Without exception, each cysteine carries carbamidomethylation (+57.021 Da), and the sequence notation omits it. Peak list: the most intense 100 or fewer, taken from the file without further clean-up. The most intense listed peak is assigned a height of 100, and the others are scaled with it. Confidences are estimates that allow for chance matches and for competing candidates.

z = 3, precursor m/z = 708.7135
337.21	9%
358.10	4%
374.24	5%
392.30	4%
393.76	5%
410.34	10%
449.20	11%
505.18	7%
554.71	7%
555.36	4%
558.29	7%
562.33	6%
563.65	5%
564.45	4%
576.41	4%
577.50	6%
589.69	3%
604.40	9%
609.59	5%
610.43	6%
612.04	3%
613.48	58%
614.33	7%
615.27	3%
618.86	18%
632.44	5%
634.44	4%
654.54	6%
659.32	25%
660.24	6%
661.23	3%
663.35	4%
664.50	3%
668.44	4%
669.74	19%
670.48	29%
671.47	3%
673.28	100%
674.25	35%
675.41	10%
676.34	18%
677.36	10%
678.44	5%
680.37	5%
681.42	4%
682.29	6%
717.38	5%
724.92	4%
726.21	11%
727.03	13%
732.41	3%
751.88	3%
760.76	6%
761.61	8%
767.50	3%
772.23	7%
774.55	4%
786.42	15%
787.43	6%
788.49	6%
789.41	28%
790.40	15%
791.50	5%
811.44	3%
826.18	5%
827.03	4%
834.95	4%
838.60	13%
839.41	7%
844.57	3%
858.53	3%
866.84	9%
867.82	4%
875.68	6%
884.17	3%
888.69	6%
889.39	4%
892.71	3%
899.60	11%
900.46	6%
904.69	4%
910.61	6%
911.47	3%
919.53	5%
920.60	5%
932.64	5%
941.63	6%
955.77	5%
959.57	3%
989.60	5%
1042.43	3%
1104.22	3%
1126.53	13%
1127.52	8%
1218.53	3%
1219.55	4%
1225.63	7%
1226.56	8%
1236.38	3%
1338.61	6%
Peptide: APQIPNFETQVLLPAMGAAR (high)
Modified residues: none | Molecular formula: C95H154N26O27S | Calculated mass: 2123.1197 Da | Bonds covered: 8 of 19 | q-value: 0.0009 | Measured neutral mass: 2123.119 Da | Residues whose order the peaks leave open: A1-I4, P5-E8, T9-V11, G17-R20
Fragment matches:
m/z 374.24: y4+
m/z 505.18: y5+
m/z 576.41: y6+
m/z 673.28: y7+
m/z 337.21: y7++
m/z 786.42: y8+
m/z 899.60: y9+
m/z 410.34: b4+
m/z 449.20: b8++
m/z 1225.63: b11+
m/z 613.48: b11++
m/z 726.21: b13++
m/z 604.40: b11-H2O++ or b6-NH3+
m/z 669.74: b12++ or y13-H2O++
m/z 1126.53: b10+ or y11+
m/z 674.25: y7+ 13C
m/z 787.43: y8+ 13C
m/z 900.46: y9+ 13C

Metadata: Taxon: Trypanosoma cruzi Dm28c. Sample conditions: strain: Dm28c; treatment: pull-down bait TcSub2. The protease here was trypsin. Analysis was carried out on LTQ Orbitrap XL ETD. Fragment tolerance: 0.5 m/z.